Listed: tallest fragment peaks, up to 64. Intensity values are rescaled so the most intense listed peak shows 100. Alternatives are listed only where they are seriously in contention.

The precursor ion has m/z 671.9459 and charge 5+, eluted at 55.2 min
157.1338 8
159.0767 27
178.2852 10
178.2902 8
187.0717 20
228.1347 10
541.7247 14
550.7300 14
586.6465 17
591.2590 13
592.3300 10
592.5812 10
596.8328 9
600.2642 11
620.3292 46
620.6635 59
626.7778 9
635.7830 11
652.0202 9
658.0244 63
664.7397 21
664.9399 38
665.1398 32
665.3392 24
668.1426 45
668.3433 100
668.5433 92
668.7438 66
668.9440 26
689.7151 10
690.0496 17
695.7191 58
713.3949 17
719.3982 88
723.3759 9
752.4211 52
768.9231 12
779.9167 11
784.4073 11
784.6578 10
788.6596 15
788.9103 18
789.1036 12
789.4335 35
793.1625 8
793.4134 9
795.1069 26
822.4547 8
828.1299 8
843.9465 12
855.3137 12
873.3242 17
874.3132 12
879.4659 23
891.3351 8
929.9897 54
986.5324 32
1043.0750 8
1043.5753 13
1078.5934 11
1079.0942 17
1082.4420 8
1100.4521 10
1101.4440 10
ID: DANDTGSTEVQ[-17.0265]VALLTAQINHLQGHFAEHKK
How sure: unlikely
Lower-ranked matches: DAN[-17.0265]DTGSTEVQVALLTAQINHLQGHFAEHKK (unlikely)
Positional isomers that this scan does not fully resolve.
Precursor neutral mass: 3354.693 Da
Fragment ions (top candidate): 159.0767 = a2; 187.0717 = b2; 228.1347 = int. IN; 586.6465 = y15+++; 620.3292 = y16+++; 620.6635 = y16+++ isotope; 658.0244 = y17+++; 668.3433 = prec-H2O^5; 668.5433 = prec-H2O^5 isotope; 668.7438 = prec-H2O^5 2nd isotope; 668.9440 = prec-H2O^5 3rd isotope; 695.7191 = y18+++; 719.3982 = y19+++; 723.3759 = y12++; 752.4211 = y20+++; 779.9167 = y13++; 789.4335 = y21+++; 822.4547 = y22+++; 843.9465 = y14++; 873.3242 = b9-H2O; 874.3132 = b9-NH3; 879.4659 = y15++; 891.3351 = b9; 929.9897 = y16++; 986.5324 = y17++; 1043.0750 = y18++; 1043.5753 = y18++ isotope; 1078.5934 = y19++; 1079.0942 = y19++ isotope; 1101.4440 = b11

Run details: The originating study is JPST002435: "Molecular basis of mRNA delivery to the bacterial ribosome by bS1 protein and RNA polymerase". Sample: Escherichia coli. The sample: fraction: peptide SEC fraction 7. Peptides were produced with trypsin as the protease. The fragmentation method was HCD, and the measurements were made on Orbitrap Fusion Lumos.